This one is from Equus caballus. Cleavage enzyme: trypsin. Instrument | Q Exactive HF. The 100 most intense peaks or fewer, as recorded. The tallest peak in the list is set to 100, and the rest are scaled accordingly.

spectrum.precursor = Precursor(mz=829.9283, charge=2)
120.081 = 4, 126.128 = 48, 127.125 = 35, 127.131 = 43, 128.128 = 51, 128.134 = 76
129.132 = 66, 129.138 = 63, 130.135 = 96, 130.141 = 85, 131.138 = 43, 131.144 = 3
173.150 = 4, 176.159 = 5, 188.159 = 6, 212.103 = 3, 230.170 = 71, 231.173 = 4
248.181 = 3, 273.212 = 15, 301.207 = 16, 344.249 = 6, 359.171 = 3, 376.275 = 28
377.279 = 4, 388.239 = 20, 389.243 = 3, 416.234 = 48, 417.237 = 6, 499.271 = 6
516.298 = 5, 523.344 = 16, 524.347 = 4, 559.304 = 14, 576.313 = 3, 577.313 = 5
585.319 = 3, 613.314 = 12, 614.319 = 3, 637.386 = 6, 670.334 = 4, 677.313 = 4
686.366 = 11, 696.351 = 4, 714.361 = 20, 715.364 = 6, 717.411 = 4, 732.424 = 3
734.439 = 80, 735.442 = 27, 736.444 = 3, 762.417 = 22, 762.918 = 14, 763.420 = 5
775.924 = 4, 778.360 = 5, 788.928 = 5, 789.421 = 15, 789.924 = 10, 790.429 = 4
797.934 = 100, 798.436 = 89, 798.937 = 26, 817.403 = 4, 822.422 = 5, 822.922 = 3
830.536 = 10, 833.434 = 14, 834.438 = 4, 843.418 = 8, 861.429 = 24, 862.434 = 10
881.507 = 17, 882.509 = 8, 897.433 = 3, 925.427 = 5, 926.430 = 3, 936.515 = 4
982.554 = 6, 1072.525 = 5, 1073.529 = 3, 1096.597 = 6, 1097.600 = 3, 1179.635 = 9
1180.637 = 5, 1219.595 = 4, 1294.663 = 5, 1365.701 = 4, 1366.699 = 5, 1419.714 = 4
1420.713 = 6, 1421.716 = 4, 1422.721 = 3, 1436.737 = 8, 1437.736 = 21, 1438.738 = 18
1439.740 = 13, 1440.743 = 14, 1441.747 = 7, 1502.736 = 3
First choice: [TMT6plex]-ADM[Oxidation]NTFPNFK[TMT6plex]
Reliability: high
Formula: C69[13C]8H117N15[15N]2O21S; Theoretical neutral mass: 1657.8540 Da; Bonds covered: 9 of 9; Taxon: Equus caballus; Precursor neutral mass: 1657.842 Da
Assignments: 120.081 = imm. F, 126.128 = reporter, 127.125 = reporter, 127.131 = reporter, 128.128 = reporter, 128.134 = reporter, 129.132 = reporter, 129.138 = reporter, 130.135 = reporter, 130.141 = reporter, 131.138 = reporter, 131.144 = reporter, 230.170 = tag ion, 231.173 = tag ion isotope, 273.212 = a1+, 301.207 = b1+, 359.171 = int(FPN), 376.275 = y1+, 377.279 = y1+ isotope, 388.239 = a2+, 389.243 = a2+ isotope, 416.234 = b2+, 417.237 = b2+ isotope, 499.271 = b3-CH4SO+, 523.344 = y2+, 524.347 = y2+ isotope, 613.314 = y8-H2O++, 637.386 = y3+, 677.313 = b4+, 714.361 = b5-CH4SO+, 715.364 = b5-CH4SO+ isotope, 717.411 = y4-NH3+, 734.439 = y4+, 735.442 = y4+ isotope, 736.444 = y4+ 2nd isotope, 778.360 = b5+, 797.934 = p-CH4SO++, 798.436 = p-CH4SO++ isotope, 798.937 = p-CH4SO++ 2nd isotope, 861.429 = b6-CH4SO+, 862.434 = b6-CH4SO+ isotope, 881.507 = y5+, 882.509 = y5+ isotope, 897.433 = a6+, 925.427 = b6+, 926.430 = b6+ isotope, 982.554 = y6+, 1072.525 = b8-CH4SO+, 1073.529 = b8-CH4SO+ isotope, 1096.597 = y7+, 1097.600 = y7+ isotope, 1179.635 = y8-CH4SO+, 1180.637 = y8-CH4SO+ isotope, 1219.595 = b9-CH4SO+, 1294.663 = y9-CH4SO+